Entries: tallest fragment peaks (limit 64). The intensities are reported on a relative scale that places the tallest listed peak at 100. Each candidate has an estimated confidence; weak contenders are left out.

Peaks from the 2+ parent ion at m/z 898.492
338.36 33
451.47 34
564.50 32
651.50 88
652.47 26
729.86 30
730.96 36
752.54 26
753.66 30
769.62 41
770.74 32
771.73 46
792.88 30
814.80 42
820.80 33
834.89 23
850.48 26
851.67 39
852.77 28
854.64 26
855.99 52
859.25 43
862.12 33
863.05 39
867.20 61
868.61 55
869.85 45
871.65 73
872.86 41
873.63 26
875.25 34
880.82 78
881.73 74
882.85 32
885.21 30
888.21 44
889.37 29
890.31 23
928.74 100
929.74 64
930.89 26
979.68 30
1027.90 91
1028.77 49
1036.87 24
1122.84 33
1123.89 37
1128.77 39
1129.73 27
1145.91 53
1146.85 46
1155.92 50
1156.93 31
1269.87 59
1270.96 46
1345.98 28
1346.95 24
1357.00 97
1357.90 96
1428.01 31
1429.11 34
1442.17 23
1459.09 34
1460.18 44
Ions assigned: y_2 +YR at 338.36 | y_3 +I at 451.47 | y_4 +L at 564.50 | y_5 +S at 651.50 | y_6 +Y at 814.80 | y_7 +N at 928.74 | y_8 +V at 1027.90 | y_9 +Q at 1155.92 | y_10 +N at 1269.87 | y_11 +S at 1357.00 | y_12 +A at 1428.01 | y_14(2+) +VL at 820.80 | b_8 at 769.62 | b_9 +V at 868.61 | b_11 +NY at 1145.91 | b_13 +SL at 1345.98 | b_14 +I at 1459.09 | b_8-NH3 at 752.54 | b_14-NH3 at 1442.17 | y_5 iso1 at 652.47 | y_7 iso1 at 929.74 | y_8 iso1 at 1028.77 | b_11 iso1 at 1146.85 | y_9 iso1 at 1156.93 | y_10 iso1 at 1270.96 | b_13 iso1 at 1346.95 | y_11 iso1 at 1357.90 | y_12 iso1 at 1429.11
Call: GVVLASNQVNYSLIYR
P(correct): 99%
Close rivals: none close
Modified residues: none; Explained intensity: 50%; Bonds covered: 12 of 15; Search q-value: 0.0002; Neutral mass: 1794.969 Da

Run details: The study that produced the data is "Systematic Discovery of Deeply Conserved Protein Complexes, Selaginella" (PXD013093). The sample was obtained from Selaginella moellendorffii. Recorded for this sample: run type: fraction series; material: green tissue; extract: native protein extract, size exclusion chromatography; fraction: SEC fraction 12. Digestion enzyme: trypsin. The instrument in this experiment was Orbitrap Fusion Lumos. Low-resolution MS/MS; allow 0.5 m/z on fragment masses.